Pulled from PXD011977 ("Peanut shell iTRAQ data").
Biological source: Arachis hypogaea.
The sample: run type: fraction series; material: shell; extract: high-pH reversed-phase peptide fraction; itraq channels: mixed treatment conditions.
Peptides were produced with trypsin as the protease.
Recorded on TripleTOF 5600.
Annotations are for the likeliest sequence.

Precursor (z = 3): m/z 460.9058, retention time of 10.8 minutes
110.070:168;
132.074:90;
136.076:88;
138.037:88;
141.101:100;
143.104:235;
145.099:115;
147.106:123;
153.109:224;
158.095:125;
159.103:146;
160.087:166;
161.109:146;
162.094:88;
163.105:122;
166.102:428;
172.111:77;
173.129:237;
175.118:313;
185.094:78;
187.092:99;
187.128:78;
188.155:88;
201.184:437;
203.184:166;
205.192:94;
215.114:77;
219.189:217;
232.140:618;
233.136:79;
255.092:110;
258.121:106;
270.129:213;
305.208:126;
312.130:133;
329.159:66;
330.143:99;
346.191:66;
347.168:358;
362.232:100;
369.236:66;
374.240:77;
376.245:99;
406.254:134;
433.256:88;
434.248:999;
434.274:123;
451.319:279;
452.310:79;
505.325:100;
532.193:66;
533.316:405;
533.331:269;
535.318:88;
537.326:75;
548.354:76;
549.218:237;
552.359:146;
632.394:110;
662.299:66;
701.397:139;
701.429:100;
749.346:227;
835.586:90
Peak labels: 175.118 y1; 232.140 y2; 347.168 y3; 549.218 y5; 662.299 y6; 749.346 y7; 434.248 b1; 533.331 b2; 632.394 b3; 158.095 y1-NH3; 215.114 y2-NH3; 330.143 y3-NH3; 532.193 y5-NH3; 406.254 a1; 505.325 a2
ID: [+304.2054]-EVVSISDN[+0.9840]GR - firm
Formula: C50[13C]7H97N16[15N]O22; Calculated mass: 1379.7199 Da; Matched intensity: 36%; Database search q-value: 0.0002; Observed mass: 1379.696 Da; Order not shown by the fragments: S6-D7